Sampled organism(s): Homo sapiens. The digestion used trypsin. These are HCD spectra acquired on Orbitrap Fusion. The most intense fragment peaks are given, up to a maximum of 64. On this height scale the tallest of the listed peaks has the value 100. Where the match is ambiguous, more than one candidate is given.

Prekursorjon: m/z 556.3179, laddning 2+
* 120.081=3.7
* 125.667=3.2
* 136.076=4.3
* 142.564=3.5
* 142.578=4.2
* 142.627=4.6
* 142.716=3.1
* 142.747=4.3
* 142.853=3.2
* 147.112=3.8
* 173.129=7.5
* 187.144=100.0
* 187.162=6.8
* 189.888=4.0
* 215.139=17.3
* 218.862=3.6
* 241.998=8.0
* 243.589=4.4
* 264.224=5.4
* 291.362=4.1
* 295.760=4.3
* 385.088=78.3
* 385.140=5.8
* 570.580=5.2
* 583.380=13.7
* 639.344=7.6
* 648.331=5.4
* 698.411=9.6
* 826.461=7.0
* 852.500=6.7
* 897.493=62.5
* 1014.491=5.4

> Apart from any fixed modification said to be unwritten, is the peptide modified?
Yes, a SILAC label on K10.

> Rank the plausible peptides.
TIAQDYGVLK(+4)
Reliability: 99%

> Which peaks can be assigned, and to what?
mz,ion
136.076,imm(Y)
187.144,a2
215.139,b2
264.224,y2
583.380,y5
698.411,y6
826.461,y7
897.493,y8

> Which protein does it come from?
Peroxiredoxin-1 (PRDX1, Q06830), residues 111 to 120.

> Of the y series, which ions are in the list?
y2, y5, y6, y7 and y8.